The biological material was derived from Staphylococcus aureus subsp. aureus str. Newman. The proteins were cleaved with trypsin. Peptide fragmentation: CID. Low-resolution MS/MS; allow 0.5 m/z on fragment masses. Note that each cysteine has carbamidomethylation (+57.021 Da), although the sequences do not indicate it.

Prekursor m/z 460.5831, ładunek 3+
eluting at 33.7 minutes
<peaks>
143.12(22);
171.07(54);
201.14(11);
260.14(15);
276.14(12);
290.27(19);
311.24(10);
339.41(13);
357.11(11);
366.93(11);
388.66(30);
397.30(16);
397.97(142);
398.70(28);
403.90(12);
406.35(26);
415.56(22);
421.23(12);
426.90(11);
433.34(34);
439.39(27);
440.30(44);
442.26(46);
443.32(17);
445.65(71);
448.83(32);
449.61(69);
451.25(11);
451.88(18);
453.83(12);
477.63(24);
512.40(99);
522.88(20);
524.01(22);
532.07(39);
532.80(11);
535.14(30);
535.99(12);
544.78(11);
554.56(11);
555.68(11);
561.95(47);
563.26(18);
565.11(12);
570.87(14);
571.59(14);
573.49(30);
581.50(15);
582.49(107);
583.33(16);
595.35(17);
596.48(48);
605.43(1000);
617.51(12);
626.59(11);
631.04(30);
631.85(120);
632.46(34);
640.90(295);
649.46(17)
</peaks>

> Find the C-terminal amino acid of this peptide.
The residue is lysine (K).

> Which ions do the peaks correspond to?
398.70 [y6++]; 512.40 [y8++ +NI]; 561.95 [y9++ +V]; 605.43 [y10++ +S]; 640.90 [y11++ +A]; 171.07 [b2 +VA]; 631.85 [y11-H2O++]; 143.12 [a2]

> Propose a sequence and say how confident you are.
VASVNIM[Oxidation]NYKPK [0.99]

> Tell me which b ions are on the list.
b2.

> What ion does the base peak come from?
For m/z 605.43, the assignment is y10++: the last 10 residues (SVNIMNYKPK), charge 2+.